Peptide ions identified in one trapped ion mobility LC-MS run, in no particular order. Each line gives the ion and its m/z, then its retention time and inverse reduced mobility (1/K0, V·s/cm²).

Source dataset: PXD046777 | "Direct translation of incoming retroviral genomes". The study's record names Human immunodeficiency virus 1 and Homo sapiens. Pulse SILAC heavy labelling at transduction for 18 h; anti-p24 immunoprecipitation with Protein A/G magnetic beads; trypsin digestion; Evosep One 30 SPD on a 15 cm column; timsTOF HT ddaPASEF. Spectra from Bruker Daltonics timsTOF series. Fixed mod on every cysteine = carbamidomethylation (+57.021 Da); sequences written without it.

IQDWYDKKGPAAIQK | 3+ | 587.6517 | 11.5 min | 0.847
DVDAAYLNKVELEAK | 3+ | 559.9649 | 21.9 min | 0.874
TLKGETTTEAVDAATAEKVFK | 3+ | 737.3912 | 18.1 min | 1.046
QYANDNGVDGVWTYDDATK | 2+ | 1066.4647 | 22.2 min | 1.181
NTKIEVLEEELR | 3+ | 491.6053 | 21.1 min | 0.803
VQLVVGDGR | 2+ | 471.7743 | 13.1 min | 0.829
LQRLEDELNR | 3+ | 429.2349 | 11.5 min | 0.747
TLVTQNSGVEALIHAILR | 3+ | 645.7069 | 39.3 min | 0.937
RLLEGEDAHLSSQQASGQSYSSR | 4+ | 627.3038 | 10.2 min | 0.902
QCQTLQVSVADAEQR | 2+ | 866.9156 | 15.7 min | 1.070